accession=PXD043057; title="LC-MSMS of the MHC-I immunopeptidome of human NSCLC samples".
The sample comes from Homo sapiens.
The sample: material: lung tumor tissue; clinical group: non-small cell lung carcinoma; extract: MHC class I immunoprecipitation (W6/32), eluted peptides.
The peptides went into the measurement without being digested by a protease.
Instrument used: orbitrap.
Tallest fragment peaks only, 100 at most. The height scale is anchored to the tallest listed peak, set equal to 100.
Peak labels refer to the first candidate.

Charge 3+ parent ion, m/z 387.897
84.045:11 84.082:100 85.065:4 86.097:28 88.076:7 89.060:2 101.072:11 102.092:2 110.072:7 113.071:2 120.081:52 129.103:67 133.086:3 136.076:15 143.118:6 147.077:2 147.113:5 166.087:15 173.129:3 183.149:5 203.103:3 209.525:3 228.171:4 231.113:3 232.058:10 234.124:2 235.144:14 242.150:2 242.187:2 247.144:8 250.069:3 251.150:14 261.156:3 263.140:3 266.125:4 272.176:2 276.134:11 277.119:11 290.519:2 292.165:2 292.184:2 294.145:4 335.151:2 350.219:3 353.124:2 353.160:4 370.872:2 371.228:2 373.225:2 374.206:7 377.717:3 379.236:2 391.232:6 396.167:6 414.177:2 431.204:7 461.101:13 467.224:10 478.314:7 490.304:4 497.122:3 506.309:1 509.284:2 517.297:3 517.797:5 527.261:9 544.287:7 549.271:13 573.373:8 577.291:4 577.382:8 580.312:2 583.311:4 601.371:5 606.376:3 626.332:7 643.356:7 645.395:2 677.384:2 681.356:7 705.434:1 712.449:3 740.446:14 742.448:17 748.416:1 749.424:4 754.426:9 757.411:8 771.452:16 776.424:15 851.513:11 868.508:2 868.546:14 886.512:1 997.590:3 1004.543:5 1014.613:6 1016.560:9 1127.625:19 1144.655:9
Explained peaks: y1 at 166.087, y2 at 294.145, y3 at 431.204, y4 at 544.287, y5 at 643.356, y6 at 771.452, y8^2 at 517.297, b2 at 292.165, b3 at 391.232, b7 at 868.546, y2-H2O at 276.134, y2-NH3 at 277.119, y3-NH3 at 414.177, y4-NH3 at 527.261, y5-NH3 at 626.332, y6-NH3 at 754.426, y6-NH3^2 at 377.717, y8-NH3 at 1016.560, b3-H2O at 373.225, b3-NH3 at 374.206, b5-NH3 at 601.371, b7-NH3 at 851.513, internal-VLH at 350.219, internal-KVLH at 478.314, internal-YVKV at 490.304, immonium Q-NH3 at 84.045, immonium K-NH3 at 84.082, immonium L/I at 86.097, immonium Q at 101.072, immonium H at 110.072, immonium F at 120.081, immonium Y at 136.076
Best hit: KYVKVLHQF
Confidence: almost certain
Formula: C57H88N14O12; Calculated mass: 1160.6706 Da; Share of listed intensity explained: 50%; Bonds covered: 8 of 8; Protein: Zinc finger protein 626 (ZNF626, Q68DY1); Residues: 149-157; Observed mass: 1160.669 Da; Order not fixed by the main ion series: none